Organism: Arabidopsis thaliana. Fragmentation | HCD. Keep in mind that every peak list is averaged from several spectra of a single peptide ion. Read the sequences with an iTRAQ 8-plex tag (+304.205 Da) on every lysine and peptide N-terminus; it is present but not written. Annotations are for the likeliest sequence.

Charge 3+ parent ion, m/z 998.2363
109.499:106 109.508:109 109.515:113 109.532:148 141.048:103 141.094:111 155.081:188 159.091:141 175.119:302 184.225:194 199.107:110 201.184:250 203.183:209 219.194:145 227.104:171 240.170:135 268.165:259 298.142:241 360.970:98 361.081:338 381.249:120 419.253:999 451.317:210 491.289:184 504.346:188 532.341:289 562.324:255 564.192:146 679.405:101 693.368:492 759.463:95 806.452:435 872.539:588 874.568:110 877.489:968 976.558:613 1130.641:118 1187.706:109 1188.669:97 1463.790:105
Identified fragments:
159.091: immonium W
268.165: int(AVP)
298.142: int(PEA)
381.249: int(LAVP)
451.317: y1
491.289: b1
562.324: b2
693.368: b3
806.452: b4
877.489: b5
976.558: b6
1130.641: b8
Candidate peptides:
1. WAMLAVPGILVPEALGYGNWVK [0.90]
PTMs: only the fixed ones
Monoisotopic mass: 2991.6870 Da
Explained intensity: 42%
Bonds covered: 8 of 21
Organism: Arabidopsis thaliana